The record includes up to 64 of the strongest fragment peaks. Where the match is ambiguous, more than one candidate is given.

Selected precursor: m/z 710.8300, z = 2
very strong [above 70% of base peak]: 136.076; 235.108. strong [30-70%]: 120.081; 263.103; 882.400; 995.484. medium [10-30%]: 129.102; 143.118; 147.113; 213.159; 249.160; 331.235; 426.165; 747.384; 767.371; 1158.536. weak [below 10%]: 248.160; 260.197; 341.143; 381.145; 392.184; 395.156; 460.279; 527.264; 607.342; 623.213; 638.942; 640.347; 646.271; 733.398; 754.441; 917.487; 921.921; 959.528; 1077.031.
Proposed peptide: DFYIDC(+57.02)FEALK
How sure: 99%
Bonds covered: 9 of 10
Species: Caenorhabditis elegans
Precursor neutral mass: 1419.645 Da
Matched peaks: imm F at 120.081, y1-H2O at 129.102, imm Y at 136.076, y1 at 147.113, a2 at 235.108, y2 at 260.197, b2 at 263.103, y3 at 331.235, b3 at 426.165, y4 at 460.279, y5 at 607.342, y6 at 767.371, y7 at 882.400, y8 at 995.484, y9 at 1158.536

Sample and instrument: Taxon: Caenorhabditis elegans. The sample: material: whole worms; extract: tryptic digest of worm lysate. The protease used was trypsin. Spectra were acquired on Q Exactive.